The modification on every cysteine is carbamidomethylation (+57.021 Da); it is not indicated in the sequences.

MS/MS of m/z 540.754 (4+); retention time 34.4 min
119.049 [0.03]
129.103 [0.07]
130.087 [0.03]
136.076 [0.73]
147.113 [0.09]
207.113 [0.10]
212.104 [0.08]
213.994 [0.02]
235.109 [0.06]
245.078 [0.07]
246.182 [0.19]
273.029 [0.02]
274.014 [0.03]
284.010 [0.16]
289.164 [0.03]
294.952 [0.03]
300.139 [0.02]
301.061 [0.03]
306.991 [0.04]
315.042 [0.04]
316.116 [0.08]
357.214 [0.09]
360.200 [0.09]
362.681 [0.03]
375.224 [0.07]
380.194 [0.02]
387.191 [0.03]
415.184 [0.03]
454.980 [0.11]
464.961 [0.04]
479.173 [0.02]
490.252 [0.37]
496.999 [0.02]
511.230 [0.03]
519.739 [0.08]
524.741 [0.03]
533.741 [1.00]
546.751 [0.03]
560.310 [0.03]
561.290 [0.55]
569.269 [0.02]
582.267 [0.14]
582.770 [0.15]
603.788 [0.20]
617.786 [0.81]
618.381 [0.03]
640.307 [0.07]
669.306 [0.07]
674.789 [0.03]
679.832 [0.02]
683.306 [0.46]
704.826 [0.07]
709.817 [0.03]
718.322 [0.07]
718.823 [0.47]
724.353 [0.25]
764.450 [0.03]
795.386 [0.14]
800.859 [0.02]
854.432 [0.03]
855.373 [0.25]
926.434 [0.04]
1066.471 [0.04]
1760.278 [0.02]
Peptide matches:
1. GPYREDHPNPAMAYAN[+0.9840]EVK, probability 99%
Mods: deamidation on N16; Share of listed intensity explained: 82%; Protein's organism: Homo sapiens; Measured neutral mass: 2158.987 Da
Peak labels:
| m/z | ion |
|---|---|
| 129.103 | y1-H2O |
| 130.087 | y1-NH3 |
| 136.076 | Y immonium |
| 147.113 | y1 |
| 207.113 | int AY-CO |
| 212.104 | int PN |
| 235.109 | int AY |
| 245.078 | int ED |
| 246.182 | y2 |
| 300.139 | b3-H2O |
| 316.116 | int AN[+0.9840]E |
| 357.214 | y3-H2O |
| 362.681 | y6++ |
| 375.224 | y3 |
| 380.194 | int PNPA |
| 415.184 | int AN[+0.9840]EV |
| 490.252 | y4 |
| 524.741 | b9-H2O++ |
| 533.741 | b9++ |
| 561.290 | y5 |
| 582.267 | b10++ |
| 582.770 | b10++ iso1 |
| 617.786 | b11++ |
| 669.306 | y17+++ |
| 674.789 | b12-NH3++ |
| 683.306 | b12++ |
| 709.817 | b13-H2O++ |
| 718.322 | b6 |
| 718.823 | b13++ |
| 724.353 | y6 |
| 795.386 | y7 |
| 855.373 | b7 |
| 926.434 | y8 |
| 1066.471 | b9 |

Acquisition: The sample originates from Homo sapiens. Proteins were subjected to digestion with trypsin. Fragmentation: HCD.